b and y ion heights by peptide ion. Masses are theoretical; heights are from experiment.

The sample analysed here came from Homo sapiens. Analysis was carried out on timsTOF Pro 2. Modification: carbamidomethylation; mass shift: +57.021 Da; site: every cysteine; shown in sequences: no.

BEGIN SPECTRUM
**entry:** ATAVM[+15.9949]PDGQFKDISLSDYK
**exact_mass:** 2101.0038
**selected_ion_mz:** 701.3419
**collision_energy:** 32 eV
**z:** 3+
               m/z Relative intensity                ion
           244.129                 47                 b3
           310.176                 26                 y2
           343.198                 48                 b4
           490.233                 38                 b5
           587.286                 77                 b6
           695.837                100              b13++
           700.856                 33              y12++
           712.351                 49                 y6
           758.370                 36              y13++
           806.896                 48              y14++
           825.435                 32                 y7
           880.414                 71              y15++
           896.925                 64              b17++
           929.948                 60              y16++
           940.462                 41                 y8
           965.467                 67              y17++
           978.456                 40              b18++
          1068.557                 47                 y9
          1215.626                 65                y10
END SPECTRUM

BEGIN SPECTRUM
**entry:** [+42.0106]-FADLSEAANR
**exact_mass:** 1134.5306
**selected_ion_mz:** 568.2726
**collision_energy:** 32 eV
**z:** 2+
               m/z Relative intensity                ion
           261.123                 95                 b2
           376.150                 45                 b3
           431.236                 74                 y4
           560.279                100                 y5
           647.311                 49                 y6
           760.395                 67                 y7
END SPECTRUM

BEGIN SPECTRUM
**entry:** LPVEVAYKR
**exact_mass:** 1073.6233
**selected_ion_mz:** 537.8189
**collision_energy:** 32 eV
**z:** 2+
               m/z Relative intensity                ion
           211.144                 74                 b2
           303.214                 10                 y2
           310.213                 56                 b3
           439.255                 39                 b4
           466.277                 47                 y3
           537.314                 68                 y4
           538.324                 78                 b5
           609.361                 64                 b6
           636.383                 92                 y5
           765.425                100                 y6
           864.494                 84                 y7
           900.519                 49                 b8
           961.547                 47                 y8
END SPECTRUM

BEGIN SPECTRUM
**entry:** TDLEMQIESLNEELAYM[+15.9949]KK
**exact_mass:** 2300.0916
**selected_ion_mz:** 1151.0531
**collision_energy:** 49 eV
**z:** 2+
               m/z Relative intensity                ion
           459.209                 45                 b4
           585.307                 75                 y4
           590.249                 38                 b5
           718.308                 85                 b6
           769.428                 85                 y6
           831.392                 48                 b7
           960.434                 65                 b8
          1141.556                 63                 y9
          1254.640                100                y10
          1341.672                 48                y11
          1470.714                 43                y12
END SPECTRUM